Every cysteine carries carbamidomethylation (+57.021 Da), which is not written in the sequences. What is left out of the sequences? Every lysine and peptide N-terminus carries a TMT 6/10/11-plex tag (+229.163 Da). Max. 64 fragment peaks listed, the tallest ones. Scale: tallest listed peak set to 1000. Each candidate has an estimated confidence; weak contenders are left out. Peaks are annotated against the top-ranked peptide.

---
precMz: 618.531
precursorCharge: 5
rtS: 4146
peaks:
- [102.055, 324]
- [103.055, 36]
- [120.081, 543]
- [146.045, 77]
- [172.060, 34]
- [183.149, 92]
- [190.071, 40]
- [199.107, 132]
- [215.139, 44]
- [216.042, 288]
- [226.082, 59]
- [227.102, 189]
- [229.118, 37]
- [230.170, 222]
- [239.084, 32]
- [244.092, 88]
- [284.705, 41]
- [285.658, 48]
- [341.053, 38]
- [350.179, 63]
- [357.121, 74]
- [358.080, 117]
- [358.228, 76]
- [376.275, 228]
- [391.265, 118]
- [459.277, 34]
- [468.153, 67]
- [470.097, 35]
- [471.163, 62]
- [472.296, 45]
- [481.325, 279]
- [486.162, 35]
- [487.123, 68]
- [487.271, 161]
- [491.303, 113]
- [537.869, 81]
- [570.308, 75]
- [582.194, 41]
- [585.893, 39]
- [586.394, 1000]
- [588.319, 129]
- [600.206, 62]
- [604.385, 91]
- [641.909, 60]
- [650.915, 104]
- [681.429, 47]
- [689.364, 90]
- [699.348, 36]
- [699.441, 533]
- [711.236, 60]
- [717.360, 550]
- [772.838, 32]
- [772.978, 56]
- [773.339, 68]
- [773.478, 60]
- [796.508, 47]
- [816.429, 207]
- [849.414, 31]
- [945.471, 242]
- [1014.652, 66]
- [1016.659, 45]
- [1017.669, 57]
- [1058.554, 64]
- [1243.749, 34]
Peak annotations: y(6)(2+) at 586.39; b(4) at 717.36; imm(F) at 120.08; y(8)(2+) at 699.44; imm(E) at 102.06; imm(Y(ph)) at 216.04; y(4)(2+) at 481.33; b(6) at 945.47; y(1) at 376.28; cleaved tag at 230.17; b(5) at 816.43; internal PE at 227.10; b(2) at 487.27; internal PE-CO at 199.11; b(3) at 588.32; y(6)(3+) at 391.27; internal Y(ph)N at 358.08; y(2) at 491.30; y(7)(2+) at 650.92; y(3) at 604.39; a(4) at 689.36; internal NE at 244.09; y(5)(2+) at 537.87; b(1) at 358.23; b(3)-H2O at 570.31; internal LY(ph) at 357.12; internal Y(ph)NE at 487.12; internal ELY(ph)-H2O at 468.15; b(7) at 1058.55; internal LY(ph)N at 471.16; internal ELY(ph)N at 600.21; y(7)-H2O(2+) at 641.91; y(9)(2+) 13C at 773.48; internal NE-H2O at 226.08; y(9)(2+) at 772.98; internal PIKLD at 796.51; internal EV at 229.12; b(4)-H2O at 699.35; internal ELY(ph) at 486.16; a(2) at 459.28
Call: QETEVELY(ph)NEFPEPIKLDK, 99%
Molecular formula: C129[13C]12H222N26[15N]3O45P | From protein: Ras-related protein Rab-7a (RAB7A, P51149) | Species: Homo sapiens

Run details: Species of origin: Homo sapiens. The proteins were cleaved with trypsin. Which instrument and fragmentation? Q Exactive and HCD.